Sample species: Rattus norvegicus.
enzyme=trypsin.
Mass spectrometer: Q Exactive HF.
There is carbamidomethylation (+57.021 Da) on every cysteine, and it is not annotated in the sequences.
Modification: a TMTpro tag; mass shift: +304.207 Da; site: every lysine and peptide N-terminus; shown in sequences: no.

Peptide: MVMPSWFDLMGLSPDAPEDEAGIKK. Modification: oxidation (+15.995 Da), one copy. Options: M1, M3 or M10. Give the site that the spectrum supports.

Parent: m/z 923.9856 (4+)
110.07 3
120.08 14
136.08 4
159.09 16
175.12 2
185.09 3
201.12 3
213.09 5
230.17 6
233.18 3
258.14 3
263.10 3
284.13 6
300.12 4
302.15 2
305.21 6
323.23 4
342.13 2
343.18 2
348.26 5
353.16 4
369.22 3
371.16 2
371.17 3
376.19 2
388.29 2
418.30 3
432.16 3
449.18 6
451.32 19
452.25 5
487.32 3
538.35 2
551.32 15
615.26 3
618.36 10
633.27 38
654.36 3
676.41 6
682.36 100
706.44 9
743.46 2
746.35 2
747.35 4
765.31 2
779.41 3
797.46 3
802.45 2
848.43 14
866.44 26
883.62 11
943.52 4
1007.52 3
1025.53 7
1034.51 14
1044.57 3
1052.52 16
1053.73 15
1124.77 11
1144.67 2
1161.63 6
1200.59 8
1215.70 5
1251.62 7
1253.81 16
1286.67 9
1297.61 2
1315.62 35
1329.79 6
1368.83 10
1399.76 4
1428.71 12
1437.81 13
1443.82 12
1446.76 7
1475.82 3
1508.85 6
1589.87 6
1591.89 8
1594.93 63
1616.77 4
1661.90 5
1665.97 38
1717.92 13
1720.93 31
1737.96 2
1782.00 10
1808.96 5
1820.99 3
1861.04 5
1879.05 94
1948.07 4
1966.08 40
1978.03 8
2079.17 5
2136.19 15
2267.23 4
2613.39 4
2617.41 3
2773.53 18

The peptide is M(ox)VMPSWFDLMGLSPDAPEDEAGIKK, with the modification on M1. Looking at b1 at 452.25 and b2 at 551.32, the match is with M1, not with M3. ion(s): b3 at 682.36, b5 at 866.44 and b6 at 1052.52 | fits: M1 | does not fit: M10.

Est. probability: 99%
Explained peaks: {"b3": 682.36, "y9": 1594.93, "int. PSWFD": 633.27, "y10": 1665.97, "b5": 866.44, "y1": 451.32, "imm. W": 159.09, "b6": 1052.52, "y6": 1253.81, "b2": 551.32, "y4": 1053.73, "imm. F": 120.08, "b6-H2O": 1034.51, "b5-H2O": 848.43, "y2": 883.62, "y5": 1124.77, "b3-CH4SO": 618.36, "y7": 1368.83, "int. WFD": 449.18, "int. PDA": 284.13, "whole tag": 305.21, "int. PD": 213.09, "b1": 452.25, "int. SPD": 300.12, "int. PSW-H2O": 353.16, "int. PS": 185.09, "int. PSW": 371.17, "a3": 654.36, "int. GLS": 258.14, "int. LS": 201.12, "b4": 779.41, "b2-CH4SO": 487.32, "int. FD": 263.10, "b5-CH4SO": 802.45, "int. PED": 342.13, "int. PSWFDL": 746.35, "int. SPDA": 371.16, "int. FDL": 376.19, "int. LMG": 302.15}